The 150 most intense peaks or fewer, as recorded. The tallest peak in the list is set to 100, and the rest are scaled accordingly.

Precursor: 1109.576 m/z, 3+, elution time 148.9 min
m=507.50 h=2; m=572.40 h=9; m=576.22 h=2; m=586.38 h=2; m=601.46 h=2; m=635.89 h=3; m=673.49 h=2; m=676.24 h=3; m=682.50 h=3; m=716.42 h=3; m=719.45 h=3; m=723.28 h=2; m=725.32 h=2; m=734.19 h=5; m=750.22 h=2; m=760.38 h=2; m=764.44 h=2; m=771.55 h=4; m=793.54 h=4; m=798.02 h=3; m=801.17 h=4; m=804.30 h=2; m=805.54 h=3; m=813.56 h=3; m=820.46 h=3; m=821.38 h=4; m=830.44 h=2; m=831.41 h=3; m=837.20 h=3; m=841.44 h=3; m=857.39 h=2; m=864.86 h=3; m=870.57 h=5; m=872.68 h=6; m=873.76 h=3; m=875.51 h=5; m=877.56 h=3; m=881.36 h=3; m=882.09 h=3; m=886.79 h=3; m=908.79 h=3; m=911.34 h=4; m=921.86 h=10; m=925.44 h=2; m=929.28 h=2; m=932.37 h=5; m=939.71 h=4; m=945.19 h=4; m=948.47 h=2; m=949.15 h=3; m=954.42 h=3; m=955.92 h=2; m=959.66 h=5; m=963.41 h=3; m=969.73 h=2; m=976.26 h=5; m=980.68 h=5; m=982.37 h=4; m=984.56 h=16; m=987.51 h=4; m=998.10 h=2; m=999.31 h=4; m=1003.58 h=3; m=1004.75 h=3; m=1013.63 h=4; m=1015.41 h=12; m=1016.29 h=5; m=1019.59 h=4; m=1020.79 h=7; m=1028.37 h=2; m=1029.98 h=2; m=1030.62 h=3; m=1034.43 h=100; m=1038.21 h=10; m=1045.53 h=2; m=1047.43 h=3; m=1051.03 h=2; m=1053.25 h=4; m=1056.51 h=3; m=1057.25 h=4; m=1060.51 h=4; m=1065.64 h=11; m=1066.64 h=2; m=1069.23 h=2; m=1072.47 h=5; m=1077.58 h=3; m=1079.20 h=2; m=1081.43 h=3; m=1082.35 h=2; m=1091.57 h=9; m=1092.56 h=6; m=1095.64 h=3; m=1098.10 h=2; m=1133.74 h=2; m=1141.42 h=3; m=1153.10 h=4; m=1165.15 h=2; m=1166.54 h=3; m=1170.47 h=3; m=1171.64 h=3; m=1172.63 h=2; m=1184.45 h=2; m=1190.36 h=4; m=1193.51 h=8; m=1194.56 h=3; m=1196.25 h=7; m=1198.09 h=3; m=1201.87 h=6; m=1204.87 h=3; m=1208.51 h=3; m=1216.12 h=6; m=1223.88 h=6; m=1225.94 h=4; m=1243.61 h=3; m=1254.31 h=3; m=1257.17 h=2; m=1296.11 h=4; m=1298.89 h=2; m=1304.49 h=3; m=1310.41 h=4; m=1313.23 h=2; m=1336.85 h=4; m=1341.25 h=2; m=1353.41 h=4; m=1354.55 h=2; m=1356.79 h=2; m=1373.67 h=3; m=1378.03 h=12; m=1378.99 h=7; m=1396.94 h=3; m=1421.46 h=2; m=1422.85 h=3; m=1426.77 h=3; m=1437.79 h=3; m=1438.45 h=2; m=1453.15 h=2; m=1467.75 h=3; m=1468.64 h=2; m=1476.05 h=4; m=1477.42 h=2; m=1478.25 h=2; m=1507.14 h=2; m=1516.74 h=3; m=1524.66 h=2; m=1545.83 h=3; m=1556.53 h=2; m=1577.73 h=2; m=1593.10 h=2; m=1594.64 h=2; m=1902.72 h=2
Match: [+229.1629]-QDLSFVTASC[+125.0477]LDEVLNAAFDGGFPVK[+229.1629]
Confidence in the match: probable, 90%
Modified residues: a TMT 6/10/11-plex tag on the N-terminus, N-ethylmaleimide on C10 and a TMT 6/10/11-plex tag on K26; Formula: C145[13C]8H234N32[15N]2O46S; Theoretical neutral mass: 3325.6946 Da; Explained intensity: 8%; Cleavages seen: 8 of 25; Protein's organism: Mus musculus; Precursor neutral mass: 3325.706 Da
Peak labels: 572.40 y3; 586.38 b3; 673.49 b4; 719.45 y4; 820.46 b5; 948.47 y7; 1091.57 b8; 1092.56 b8 M+1; 1095.64 y8; 1378.03 b23²⁺

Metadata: Species sampled: Mus musculus. Digestion: trypsin. The measurements used LTQ Orbitrap Velos as the mass spectrometer and CID for fragmentation. The fragment scans are low resolution (about ±0.5 m/z).